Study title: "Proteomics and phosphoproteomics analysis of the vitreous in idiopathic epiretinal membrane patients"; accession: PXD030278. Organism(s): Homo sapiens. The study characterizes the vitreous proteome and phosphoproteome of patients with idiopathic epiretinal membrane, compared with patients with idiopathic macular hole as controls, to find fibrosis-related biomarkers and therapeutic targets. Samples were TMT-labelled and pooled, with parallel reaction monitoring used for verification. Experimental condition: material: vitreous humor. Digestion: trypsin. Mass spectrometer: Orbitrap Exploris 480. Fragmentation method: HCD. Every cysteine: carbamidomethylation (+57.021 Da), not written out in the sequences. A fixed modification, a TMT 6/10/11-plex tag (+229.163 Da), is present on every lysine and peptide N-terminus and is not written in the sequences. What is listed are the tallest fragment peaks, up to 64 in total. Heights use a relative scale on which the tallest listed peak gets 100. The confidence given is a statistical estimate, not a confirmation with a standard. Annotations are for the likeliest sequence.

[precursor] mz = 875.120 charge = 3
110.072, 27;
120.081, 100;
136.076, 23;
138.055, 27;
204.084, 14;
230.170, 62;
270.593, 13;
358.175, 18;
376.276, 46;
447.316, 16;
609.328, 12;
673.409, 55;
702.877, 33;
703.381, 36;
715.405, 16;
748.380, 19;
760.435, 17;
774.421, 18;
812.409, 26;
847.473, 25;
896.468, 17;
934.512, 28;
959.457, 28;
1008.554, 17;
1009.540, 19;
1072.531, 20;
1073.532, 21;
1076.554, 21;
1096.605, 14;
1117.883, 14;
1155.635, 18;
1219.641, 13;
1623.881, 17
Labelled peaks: 376.276 y1 +K | 447.316 y2 +A | 673.409 y4 +PE | 760.435 y5 +S | 847.473 y6 +S | 934.512 y7 +S | 702.877 y11 2+ | 959.457 b6 | 1072.531 b7 +L | 748.380 b5-CH4SO | 358.175 internal PPY | 120.081 imm. F | 136.076 imm. Y | 230.170 cleaved tag | 703.381 y11 2+ iso1 | 1073.532 b7 iso1
Proposed sequence: QM(ox)SYGFLFPPYLSSSPEAK
Confidence: confident
Also possible: n/a
Mods: oxidation on M2
Molecular formula: C117[13C]8H185N23[15N]2O34S
Backbone bonds with an ion: 9 of 18
Source protein: Autotaxin (ENPP2, Q13822)
Protein positions: 675-693